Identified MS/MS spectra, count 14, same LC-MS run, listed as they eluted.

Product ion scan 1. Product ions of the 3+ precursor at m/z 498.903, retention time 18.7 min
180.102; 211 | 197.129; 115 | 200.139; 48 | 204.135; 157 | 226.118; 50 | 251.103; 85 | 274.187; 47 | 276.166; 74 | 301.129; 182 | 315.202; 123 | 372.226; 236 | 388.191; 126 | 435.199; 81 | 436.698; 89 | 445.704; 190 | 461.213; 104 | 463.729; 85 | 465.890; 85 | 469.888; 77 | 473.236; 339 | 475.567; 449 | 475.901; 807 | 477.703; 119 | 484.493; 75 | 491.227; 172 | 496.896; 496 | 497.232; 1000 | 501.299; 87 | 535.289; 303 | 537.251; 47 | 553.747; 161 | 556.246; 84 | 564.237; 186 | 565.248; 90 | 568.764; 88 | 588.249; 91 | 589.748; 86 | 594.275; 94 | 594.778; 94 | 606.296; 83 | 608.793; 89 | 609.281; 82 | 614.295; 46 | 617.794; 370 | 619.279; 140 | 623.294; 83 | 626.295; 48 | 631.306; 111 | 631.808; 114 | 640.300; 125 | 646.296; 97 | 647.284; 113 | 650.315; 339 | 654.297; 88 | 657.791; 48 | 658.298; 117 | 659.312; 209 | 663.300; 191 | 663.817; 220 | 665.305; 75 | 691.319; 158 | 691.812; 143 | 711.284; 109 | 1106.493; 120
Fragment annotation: 197.129 (b2-CH4SO), 204.135 (y2), 461.213 (y11 3+), 553.747 (y9 2+), 608.793 (y10-H2O 2+), 609.281 (y10-NH3 2+), 617.794 (y10 2+), 646.296 (b10 2+), 659.312 (y11-CH4SO 2+), 691.319 (y11 2+), 1106.493 (y9)
Possible sequences:
1) IM(ox)KDLDQC(cam)RDGK | strong

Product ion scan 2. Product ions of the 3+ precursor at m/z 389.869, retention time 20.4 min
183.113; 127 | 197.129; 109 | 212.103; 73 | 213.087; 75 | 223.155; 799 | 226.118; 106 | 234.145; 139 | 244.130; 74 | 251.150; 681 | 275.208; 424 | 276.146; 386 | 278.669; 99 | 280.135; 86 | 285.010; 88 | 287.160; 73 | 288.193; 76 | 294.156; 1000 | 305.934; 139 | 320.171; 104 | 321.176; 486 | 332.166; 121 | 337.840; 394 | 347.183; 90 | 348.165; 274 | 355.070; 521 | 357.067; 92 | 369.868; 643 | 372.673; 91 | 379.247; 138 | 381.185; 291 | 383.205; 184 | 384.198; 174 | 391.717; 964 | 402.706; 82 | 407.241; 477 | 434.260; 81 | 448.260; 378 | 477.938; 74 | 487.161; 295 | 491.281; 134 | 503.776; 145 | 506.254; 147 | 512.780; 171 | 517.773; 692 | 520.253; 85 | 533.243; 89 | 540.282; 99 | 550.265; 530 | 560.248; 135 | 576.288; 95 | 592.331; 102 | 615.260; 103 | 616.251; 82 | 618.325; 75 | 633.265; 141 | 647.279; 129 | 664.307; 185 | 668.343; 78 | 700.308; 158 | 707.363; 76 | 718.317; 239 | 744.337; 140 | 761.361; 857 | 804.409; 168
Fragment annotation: 275.208 (y2), 276.146 (b3-H2O), 294.156 (b3), 337.840 (y8 3+), 372.673 (y6-NH3 2+), 379.247 (a4), 381.185 (y6 2+), 384.198 (precursor-NH3 3+), 407.241 (b4), 487.161 (internal-PNC(cam)D), 506.254 (y8 2+), 533.243 (y4-NH3), 550.265 (y4), 615.260 (internal-PNC(cam)DK), 647.279 (y5-NH3), 664.307 (y5), 744.337 (y6-NH3), 761.361 (y6)
Possible sequences:
1) GVHIPNC(cam)DKK | very strong
Probably mixed in: QVHPDTGISSK, charge 3, m/z 390.20; its peaks: 234.145 (y2), 321.176 (y3), 434.260 (y4), 491.281 (y5), 592.331 (y6), 804.409 (y8)

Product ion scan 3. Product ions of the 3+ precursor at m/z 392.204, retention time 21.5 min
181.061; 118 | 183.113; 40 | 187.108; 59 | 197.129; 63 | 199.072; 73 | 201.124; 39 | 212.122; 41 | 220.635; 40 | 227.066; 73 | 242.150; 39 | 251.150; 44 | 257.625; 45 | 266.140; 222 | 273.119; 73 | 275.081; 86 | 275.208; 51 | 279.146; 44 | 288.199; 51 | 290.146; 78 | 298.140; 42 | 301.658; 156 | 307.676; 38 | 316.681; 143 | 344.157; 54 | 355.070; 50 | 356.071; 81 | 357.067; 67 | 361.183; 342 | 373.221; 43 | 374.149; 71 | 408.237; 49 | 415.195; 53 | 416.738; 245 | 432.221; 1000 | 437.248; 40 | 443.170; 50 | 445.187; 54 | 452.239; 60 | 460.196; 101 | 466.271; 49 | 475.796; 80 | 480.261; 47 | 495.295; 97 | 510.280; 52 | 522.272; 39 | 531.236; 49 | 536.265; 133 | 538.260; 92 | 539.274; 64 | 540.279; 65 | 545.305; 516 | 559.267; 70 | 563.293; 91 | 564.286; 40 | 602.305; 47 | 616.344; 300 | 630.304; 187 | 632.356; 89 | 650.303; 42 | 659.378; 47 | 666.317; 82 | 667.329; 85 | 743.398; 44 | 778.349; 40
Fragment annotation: 273.119 (y2-NH3), 275.081 (internal-NC(cam)), 290.146 (y2), 344.157 (y3-NH3), 361.183 (y3), 374.149 (internal-NC(cam)V), 415.195 (y4-NH3), 432.221 (y4), 443.170 (b4-NH3), 445.187 (internal-NC(cam)VA), 460.196 (b4), 545.305 (y5), 559.267 (b5), 602.305 (a6), 616.344 (y6), 630.304 (b6)
Possible sequences:
1) GKNC(cam)VAIAADR | very strong

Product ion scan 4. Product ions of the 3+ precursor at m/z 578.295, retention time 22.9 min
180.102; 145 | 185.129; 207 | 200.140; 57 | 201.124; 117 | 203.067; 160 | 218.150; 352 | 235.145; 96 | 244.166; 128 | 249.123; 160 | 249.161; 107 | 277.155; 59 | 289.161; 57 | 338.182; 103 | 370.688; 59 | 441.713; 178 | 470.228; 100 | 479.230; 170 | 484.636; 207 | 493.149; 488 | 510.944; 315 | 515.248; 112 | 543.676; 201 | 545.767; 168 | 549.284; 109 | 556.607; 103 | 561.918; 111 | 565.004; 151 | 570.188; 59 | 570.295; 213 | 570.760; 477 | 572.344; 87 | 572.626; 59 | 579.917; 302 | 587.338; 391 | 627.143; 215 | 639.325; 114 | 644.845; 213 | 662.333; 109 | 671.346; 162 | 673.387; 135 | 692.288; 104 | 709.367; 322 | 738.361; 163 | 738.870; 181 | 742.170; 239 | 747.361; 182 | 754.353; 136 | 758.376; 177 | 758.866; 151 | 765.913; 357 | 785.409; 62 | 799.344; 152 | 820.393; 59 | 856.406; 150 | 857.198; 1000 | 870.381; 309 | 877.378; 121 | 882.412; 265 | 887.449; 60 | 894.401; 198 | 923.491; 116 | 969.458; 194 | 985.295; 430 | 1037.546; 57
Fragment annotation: 200.140 (y2-H2O), 201.124 (y2-NH3), 203.067 (b2), 218.150 (y2), 510.944 (y13 3+), 549.284 (y14 3+), 572.626 (precursor-NH3 3+), 587.338 (y10 2+), 644.845 (y11 2+), 662.333 (y6), 709.367 (y12 2+), 758.376 (b13 2+), 765.913 (y13 2+)
Possible sequences:
1) SDLEDKRQVSVEEAK | strong

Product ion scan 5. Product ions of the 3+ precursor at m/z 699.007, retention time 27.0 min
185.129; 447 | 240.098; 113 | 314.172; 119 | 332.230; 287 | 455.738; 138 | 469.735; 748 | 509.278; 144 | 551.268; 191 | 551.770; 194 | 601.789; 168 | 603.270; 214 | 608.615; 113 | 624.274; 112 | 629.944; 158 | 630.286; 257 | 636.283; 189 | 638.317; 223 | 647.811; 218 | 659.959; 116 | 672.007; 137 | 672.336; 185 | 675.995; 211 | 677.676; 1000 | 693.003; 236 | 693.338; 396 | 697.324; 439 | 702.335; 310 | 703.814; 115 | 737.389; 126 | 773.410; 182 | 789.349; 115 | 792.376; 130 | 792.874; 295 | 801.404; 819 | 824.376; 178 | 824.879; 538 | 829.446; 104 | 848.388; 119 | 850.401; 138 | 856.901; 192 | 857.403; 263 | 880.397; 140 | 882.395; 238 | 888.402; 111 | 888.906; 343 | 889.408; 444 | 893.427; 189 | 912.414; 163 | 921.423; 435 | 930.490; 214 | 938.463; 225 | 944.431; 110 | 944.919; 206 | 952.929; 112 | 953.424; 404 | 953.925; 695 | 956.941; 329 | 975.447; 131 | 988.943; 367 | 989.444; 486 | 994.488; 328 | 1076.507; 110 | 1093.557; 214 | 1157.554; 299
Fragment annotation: 332.230 (y3), 469.735 (b8 2+), 551.268 (b9 2+), 551.770 (b9 2+ M+1), 601.789 (b10 2+), 603.270 (b5), 647.811 (y11 2+), 677.676 (precursor-CH4SO 3+), 693.003 (precursor-H2O 3+), 693.338 (precursor-NH3 3+), 702.335 (b6), 703.814 (b12 2+), 773.410 (a7), 801.404 (b7), 824.879 (b14 2+), 829.446 (y8-CH4SO), 882.395 (b15 2+), 921.423 (b8-NH3), 930.490 (y9-CH4SO), 938.463 (b8), 994.488 (y9), 1093.557 (y10-CH4SO), 1157.554 (y10)
Possible sequences:
1) RGQTC(cam)VVHYTGM(ox)LEDGKK | very strong

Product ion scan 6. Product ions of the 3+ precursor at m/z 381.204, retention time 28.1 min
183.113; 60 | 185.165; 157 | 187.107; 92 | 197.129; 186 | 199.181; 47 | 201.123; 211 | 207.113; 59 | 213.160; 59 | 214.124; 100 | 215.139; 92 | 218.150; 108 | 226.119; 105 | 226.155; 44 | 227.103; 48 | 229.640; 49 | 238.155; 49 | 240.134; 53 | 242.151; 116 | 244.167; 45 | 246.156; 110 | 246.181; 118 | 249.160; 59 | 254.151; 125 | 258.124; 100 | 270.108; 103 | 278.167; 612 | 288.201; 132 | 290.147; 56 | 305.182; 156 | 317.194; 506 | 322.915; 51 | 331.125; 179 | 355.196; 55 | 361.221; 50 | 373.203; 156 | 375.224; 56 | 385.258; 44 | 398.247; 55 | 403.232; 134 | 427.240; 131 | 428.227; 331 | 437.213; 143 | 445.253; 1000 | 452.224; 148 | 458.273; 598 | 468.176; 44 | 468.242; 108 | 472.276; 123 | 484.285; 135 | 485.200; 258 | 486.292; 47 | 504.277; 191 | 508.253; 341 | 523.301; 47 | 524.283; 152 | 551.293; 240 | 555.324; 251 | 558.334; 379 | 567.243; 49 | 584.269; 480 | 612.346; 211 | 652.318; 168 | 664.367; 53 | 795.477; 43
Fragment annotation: 246.156 (y2), 254.151 (internal-PGV), 270.108 (internal-DPG), 317.194 (y3), 331.125 (b3), 427.240 (y4-H2O), 428.227 (y4-NH3), 445.253 (y4), 468.176 (b5-NH3), 485.200 (b5), 558.334 (y5), 567.243 (b6-NH3), 584.269 (b6)
Possible sequences:
1) TNDPGVLQAAR | very strong
Probably mixed in: FGPPVSR, charge 2, m/z 380.21; its peaks: 361.221 (y3), 458.273 (y4), 555.324 (y5), 612.346 (y6)

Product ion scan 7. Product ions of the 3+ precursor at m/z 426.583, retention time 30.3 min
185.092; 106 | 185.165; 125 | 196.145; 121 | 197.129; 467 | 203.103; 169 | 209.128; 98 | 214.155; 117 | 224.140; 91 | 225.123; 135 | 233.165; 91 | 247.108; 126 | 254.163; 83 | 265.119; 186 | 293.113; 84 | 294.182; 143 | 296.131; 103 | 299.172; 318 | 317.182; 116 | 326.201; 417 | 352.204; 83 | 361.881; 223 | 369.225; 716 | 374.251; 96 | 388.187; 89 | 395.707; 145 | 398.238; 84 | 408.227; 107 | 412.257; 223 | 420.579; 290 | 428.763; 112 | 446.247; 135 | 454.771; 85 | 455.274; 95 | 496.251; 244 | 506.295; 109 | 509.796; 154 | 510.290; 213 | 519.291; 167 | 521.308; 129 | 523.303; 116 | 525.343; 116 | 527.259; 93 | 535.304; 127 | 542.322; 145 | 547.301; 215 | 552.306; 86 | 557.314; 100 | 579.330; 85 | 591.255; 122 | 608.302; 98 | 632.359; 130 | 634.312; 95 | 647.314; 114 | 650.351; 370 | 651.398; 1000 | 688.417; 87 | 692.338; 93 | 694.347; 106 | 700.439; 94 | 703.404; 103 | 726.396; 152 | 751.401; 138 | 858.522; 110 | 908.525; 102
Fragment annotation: 214.155 (a2), 224.140 (b2-H2O), 225.123 (b2-NH3), 326.201 (y6 2+), 352.204 (b3-H2O), 398.238 (y4), 420.579 (precursor-H2O 3+), 446.247 (y9-NH3 2+), 454.771 (y9 2+), 455.274 (y9 2+ M+1), 496.251 (b5-H2O), 509.796 (y10-H2O 2+), 510.290 (y10-NH3 2+), 557.314 (b11-H2O 2+), 651.398 (y6), 908.525 (y9)
Possible sequences:
1) QLQSGLPRPPGK | strong

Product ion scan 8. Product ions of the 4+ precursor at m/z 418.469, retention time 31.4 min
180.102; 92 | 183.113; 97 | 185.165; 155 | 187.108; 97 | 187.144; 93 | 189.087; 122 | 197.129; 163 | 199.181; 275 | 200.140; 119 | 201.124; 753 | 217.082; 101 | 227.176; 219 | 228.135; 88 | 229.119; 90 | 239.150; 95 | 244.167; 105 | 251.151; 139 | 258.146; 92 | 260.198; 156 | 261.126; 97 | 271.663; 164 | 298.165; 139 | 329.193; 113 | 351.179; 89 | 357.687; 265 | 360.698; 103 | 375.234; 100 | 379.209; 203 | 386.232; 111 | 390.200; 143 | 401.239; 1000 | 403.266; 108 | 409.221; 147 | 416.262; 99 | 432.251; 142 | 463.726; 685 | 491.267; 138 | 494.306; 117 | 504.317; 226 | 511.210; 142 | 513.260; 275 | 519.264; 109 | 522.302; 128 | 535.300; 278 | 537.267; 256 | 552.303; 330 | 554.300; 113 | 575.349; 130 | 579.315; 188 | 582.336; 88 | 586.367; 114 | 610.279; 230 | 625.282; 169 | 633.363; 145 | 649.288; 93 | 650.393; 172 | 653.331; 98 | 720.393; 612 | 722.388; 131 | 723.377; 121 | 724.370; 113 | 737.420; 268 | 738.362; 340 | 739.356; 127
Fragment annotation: 200.140 (y2-H2O), 201.124 (a2), 229.119 (b2), 360.698 (y7 2+), 403.266 (y4), 504.317 (y5), 633.363 (y6), 720.393 (y7)
Possible sequences:
1) DLNHVC(cam)VISETGKAK | strong

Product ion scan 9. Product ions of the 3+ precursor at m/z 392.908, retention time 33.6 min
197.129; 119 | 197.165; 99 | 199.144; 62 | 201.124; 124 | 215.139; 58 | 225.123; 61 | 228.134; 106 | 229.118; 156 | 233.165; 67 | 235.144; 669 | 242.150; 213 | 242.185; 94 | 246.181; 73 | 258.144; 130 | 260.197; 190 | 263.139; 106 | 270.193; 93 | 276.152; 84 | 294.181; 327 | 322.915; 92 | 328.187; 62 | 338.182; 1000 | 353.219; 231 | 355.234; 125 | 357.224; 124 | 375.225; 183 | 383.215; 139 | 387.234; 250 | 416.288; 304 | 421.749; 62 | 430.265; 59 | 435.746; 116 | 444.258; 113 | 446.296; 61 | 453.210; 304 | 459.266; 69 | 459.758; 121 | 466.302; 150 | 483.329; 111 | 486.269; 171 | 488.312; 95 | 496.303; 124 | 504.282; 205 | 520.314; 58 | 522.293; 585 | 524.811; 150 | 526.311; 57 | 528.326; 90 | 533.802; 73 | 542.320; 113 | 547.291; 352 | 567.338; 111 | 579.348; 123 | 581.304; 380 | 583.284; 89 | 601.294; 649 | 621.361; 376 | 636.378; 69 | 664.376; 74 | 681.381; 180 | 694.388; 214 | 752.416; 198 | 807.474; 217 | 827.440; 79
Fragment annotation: 233.165 (b4-H2O 2+), 242.185 (b2), 338.182 (y2), 353.219 (b3-NH3), 355.234 (internal-LQL), 387.234 (precursor-NH3 3+), 453.210 (y3), 459.266 (y7-H2O 2+), 459.758 (y7-NH3 2+), 466.302 (b4-NH3), 483.329 (b4), 524.811 (y8 2+), 581.304 (y4), 694.388 (y5), 807.474 (y6)
Possible sequences:
1) KLQLIKDYR | very strong

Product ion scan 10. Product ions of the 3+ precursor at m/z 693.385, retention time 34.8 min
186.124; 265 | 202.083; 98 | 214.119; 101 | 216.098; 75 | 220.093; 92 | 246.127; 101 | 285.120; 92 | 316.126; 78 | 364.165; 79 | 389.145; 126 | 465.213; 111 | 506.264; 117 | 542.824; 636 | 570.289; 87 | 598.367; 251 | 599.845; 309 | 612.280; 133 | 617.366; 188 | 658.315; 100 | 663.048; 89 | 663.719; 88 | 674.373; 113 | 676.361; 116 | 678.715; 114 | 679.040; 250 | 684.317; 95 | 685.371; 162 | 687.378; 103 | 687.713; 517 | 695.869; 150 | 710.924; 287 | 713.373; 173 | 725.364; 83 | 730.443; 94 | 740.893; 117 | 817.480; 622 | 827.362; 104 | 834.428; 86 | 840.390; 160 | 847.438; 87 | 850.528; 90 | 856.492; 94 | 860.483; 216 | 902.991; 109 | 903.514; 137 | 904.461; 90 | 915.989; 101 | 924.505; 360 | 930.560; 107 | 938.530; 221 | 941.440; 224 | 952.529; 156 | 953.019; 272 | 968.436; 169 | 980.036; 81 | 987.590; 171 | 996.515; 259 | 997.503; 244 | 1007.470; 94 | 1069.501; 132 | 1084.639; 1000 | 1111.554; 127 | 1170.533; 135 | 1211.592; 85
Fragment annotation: 186.124 (a2), 214.119 (b2), 598.367 (y5), 658.315 (b5), 687.378 (precursor-H2O 3+), 687.713 (precursor-NH3 3+), 710.924 (y12 2+), 740.893 (b12 2+), 850.528 (y7-NH3), 860.483 (y14-NH3 2+), 902.991 (b15 2+), 924.505 (y15-NH3 2+), 952.529 (b16 2+), 1211.592 (b10)
Possible sequences:
1) NVQC(cam)RPTQVQLRPVQVR | strong
Probably mixed in: STNPGISIGDVAKK, charge 2, m/z 693.88; its peaks: 570.289 (b6), 617.366 (y6), 730.443 (y7), 817.480 (y8), 930.560 (y9), 987.590 (y10), 1084.639 (y11)

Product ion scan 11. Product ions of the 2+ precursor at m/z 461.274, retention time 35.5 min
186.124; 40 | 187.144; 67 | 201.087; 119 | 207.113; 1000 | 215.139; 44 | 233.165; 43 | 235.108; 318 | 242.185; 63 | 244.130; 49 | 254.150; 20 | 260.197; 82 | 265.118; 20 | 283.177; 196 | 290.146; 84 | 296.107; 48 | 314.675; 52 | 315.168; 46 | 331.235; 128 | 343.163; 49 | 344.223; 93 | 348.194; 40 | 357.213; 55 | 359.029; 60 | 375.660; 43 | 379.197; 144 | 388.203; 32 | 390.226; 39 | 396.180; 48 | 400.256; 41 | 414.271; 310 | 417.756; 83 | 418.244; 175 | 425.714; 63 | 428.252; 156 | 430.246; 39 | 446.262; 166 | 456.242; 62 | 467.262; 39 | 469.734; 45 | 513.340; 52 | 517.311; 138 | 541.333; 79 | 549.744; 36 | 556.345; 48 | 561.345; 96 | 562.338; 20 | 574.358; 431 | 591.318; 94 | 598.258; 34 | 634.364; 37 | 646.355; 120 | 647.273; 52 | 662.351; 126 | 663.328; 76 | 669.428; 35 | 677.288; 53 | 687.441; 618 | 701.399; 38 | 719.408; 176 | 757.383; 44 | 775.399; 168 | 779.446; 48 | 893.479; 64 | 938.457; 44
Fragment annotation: 207.113 (a2), 235.108 (b2), 242.185 (y2-H2O), 244.130 (internal-KD), 260.197 (y2), 315.168 (internal-KDA), 331.235 (y3), 344.223 (y6 2+), 348.194 (b3), 357.213 (internal-IKD), 417.756 (y7 2+), 428.252 (y4-H2O), 446.262 (y4), 556.345 (y5-H2O), 574.358 (y5), 591.318 (b5), 662.351 (b6), 669.428 (y6-H2O), 687.441 (y6)
Possible sequences:
1) SFIKDALK | very strong
Probably mixed in: LTGIKHELQANC(cam)YEEVKDR, charge 5, m/z 461.43; its peaks: 215.139 (b2), 290.146 (y2), 418.244 (y3), 513.340 (b5), 517.311 (y4), 646.355 (y5), 775.399 (y6), 779.446 (b7), 938.457 (y7)

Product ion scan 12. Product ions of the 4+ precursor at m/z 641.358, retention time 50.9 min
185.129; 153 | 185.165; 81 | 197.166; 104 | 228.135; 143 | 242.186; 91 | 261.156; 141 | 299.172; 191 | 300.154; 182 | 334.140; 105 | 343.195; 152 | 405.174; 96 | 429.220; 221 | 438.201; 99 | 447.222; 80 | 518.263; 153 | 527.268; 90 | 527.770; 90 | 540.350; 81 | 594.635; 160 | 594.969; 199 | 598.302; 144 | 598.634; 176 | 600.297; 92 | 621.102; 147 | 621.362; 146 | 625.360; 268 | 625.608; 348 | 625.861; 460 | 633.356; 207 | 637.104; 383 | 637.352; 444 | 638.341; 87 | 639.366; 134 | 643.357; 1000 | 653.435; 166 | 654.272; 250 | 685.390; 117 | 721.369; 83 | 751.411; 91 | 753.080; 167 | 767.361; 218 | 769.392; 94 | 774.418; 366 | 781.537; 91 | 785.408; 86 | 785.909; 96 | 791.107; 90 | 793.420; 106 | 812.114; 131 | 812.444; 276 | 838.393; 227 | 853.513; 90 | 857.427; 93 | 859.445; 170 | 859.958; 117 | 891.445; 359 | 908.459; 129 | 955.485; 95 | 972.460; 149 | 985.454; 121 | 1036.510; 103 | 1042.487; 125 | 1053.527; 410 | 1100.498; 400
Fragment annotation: 242.186 (b2), 299.172 (internal-IAN), 343.195 (y5 2+), 429.220 (y7 2+), 540.350 (b5), 594.635 (y15 3+), 594.969 (y15 3+ M+1), 600.297 (y10 2+), 625.360 (precursor-CH4SO 4+), 625.608 (precursor-CH4SO 4+ M+1), 625.861 (precursor-CH4SO 4+ M+2), 637.104 (precursor-NH3 4+), 637.352 (precursor-NH3 4+ M+1), 653.435 (b6), 685.390 (y5), 721.369 (y12 2+), 774.418 (y20 3+), 781.537 (b7), 785.408 (y13 2+), 785.909 (y13 2+ M+1), 812.114 (y21 3+), 812.444 (y21 3+ M+1), 857.427 (y7), 859.445 (y15-CH4SO 2+), 891.445 (y15 2+), 908.459 (y8-CH4SO), 955.485 (y16 2+), 972.460 (y8), 1100.498 (y9)
Possible sequences:
1) KIANLLKPDKEIVQDGDHM(ox)IIR | very strong

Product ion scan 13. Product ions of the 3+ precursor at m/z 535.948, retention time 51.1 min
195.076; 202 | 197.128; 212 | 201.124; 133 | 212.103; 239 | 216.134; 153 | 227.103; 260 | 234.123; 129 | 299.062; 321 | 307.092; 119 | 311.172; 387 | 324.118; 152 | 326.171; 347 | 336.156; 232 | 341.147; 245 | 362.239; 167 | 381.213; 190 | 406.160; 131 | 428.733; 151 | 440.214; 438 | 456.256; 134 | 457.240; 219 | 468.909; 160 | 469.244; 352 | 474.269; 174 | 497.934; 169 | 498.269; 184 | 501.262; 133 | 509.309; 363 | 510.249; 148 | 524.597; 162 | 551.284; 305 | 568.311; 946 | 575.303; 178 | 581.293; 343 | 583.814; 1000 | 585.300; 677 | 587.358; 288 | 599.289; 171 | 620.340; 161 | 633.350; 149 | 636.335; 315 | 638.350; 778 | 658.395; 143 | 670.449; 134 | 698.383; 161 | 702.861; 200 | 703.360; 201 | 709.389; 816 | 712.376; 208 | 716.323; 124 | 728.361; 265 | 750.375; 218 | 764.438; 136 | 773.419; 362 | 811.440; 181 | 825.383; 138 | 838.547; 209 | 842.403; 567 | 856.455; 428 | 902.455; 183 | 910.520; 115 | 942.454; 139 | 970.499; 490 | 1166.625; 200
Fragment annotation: 195.076 (b2-NH3), 212.103 (b2), 311.172 (internal-PVN), 324.118 (b3-NH3), 326.171 (internal-PEV), 341.147 (b3), 362.239 (y3), 428.733 (y7 2+), 440.214 (b4), 497.934 (y13 3+), 498.269 (y13 3+ M+1), 509.309 (y4), 575.303 (y10-NH3 2+), 583.814 (y10 2+), 620.340 (y5-H2O), 633.350 (y11 2+), 636.335 (b6), 638.350 (y5), 709.389 (y6), 750.375 (b7), 856.455 (y7), 970.499 (y8), 1166.625 (y10)
Possible sequences:
1) NPEVPVNFAEFSKK | very strong

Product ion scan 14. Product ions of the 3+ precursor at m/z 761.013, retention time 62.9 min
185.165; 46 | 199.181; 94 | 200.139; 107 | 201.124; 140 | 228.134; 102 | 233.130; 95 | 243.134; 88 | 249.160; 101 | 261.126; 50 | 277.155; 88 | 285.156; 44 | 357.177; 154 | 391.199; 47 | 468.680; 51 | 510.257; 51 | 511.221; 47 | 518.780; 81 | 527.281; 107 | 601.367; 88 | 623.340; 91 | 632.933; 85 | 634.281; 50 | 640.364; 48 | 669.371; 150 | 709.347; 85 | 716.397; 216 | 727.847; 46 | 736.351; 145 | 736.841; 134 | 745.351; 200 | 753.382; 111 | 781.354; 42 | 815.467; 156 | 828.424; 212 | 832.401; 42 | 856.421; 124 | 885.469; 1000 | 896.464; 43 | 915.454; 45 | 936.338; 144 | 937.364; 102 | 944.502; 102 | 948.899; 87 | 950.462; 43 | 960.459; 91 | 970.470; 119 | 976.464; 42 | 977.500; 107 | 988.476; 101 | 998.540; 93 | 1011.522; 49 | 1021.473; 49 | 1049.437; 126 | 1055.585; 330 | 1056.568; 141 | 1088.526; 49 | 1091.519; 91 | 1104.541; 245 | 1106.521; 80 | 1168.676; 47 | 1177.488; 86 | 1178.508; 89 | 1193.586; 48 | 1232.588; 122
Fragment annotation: 468.680 (b8 2+), 601.367 (y5), 716.397 (y6), 815.467 (y7), 936.338 (b8), 944.502 (y8), 1049.437 (b9), 1104.541 (y9), 1177.488 (b10), 1232.588 (y10)
Possible sequences:
1) SNDRNSM(ox)DIQC(cam)EVDALLER | strong

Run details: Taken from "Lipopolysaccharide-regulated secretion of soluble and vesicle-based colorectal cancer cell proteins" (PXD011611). Organism: Homo sapiens. Sample details: health: colorectal cancer. Enzyme: trypsin. Instrument = Q Exactive; fragmentation = HCD.